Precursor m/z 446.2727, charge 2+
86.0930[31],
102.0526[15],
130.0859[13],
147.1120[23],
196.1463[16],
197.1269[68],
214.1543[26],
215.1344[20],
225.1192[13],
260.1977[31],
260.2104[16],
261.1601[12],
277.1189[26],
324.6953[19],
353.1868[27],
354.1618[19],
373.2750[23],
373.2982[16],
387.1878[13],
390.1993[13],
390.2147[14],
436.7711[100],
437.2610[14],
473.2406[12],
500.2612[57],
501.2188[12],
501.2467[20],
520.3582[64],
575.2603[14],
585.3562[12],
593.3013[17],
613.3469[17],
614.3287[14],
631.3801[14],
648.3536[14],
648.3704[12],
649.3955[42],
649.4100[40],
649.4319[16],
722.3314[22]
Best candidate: QIEFIIK with an M+1 precursor [likely]
Peak assignments:
147.1120 y(1)
260.1977 y(2)
373.2750 y(3)
520.3582 y(4)
649.3955 y(5)
130.0859 y(1)-NH3
631.3801 y(5)-H2O
225.1192 b(2)-NH3
353.1868 b(3)-H2O
354.1618 b(3)-NH3
614.3287 b(5)-NH3
214.1543 a(2)
436.7711 precursor-H2O 2+
437.2610 precursor-NH3 2+
261.1601 internal FI
277.1189 internal EF

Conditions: This sample is of Homo sapiens origin. The protein sample was treated with trypsin for digestion. Instrument used: TripleTOF 5600.